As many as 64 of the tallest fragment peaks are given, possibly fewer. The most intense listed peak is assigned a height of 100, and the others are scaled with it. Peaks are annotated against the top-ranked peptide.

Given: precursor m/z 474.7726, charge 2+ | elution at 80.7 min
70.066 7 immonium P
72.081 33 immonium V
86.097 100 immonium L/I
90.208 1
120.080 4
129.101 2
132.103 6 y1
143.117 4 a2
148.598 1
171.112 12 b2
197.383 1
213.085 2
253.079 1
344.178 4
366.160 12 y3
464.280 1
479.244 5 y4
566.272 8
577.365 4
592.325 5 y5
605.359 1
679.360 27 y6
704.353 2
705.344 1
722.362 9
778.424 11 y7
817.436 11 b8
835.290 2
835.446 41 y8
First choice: LGVSILPDL with a sodium ion in place of a proton (+21.982 Da) (unlocalised) [good, 90%]
Source protein: Protein fucoxanthin chlorophyll a/c protein (PTTT1_LOCUS50574, A0A8J9X892) | Location: 192-200 | Organism: Phaeodactylum tricornutum | Measured neutral mass: 947.531 Da

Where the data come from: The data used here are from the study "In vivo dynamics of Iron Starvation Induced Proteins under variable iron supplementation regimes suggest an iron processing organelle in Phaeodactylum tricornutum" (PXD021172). The biological source of the sample is Phaeodactylum tricornutum. Sample conditions: material: cells. The proteins underwent trypsin digestion. Acquisition was done on Q Exactive Plus.